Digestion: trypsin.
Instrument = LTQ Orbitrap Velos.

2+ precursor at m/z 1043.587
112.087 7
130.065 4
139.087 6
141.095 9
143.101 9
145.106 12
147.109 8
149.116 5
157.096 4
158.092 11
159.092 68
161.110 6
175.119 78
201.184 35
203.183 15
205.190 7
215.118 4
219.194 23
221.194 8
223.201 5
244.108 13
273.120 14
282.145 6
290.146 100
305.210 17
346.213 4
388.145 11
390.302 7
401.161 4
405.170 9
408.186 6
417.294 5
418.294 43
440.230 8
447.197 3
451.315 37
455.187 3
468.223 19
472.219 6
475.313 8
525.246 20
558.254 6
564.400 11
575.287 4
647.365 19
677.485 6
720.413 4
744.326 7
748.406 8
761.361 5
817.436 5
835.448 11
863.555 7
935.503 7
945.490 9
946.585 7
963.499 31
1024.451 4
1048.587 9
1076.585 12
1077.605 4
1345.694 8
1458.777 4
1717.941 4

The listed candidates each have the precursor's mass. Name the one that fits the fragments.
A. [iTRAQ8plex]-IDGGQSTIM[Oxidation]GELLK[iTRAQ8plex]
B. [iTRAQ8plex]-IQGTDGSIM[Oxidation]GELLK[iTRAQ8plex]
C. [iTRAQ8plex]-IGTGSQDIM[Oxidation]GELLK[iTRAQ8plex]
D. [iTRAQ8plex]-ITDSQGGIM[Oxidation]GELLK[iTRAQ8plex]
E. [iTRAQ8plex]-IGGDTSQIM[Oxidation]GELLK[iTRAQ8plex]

[iTRAQ8plex]-IGGDTSQIM[Oxidation]GELLK[iTRAQ8plex], option E. Ion matches (b and y): 9 for A, 7 for B, 9 for C, 7 for D and 12 for E.

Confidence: 99%
Annotation: whole tag (305.21), a1+ (390.30), b1+ (418.29), y1+ (451.32), b2+ (475.31), y2+ (564.40), b4+ (647.37), y3+ (677.49), y10++ (720.41), b5+ (748.41), b6-H2O+ (817.44), b6+ (835.45), y5+ (863.56), a7+ (935.50), b7-H2O+ (945.49), y6-CH4SO+ (946.59), b7+ (963.50), a8+ (1048.59), b8+ (1076.59), b11-CH4SO+ (1345.69), b12-CH4SO+ (1458.78)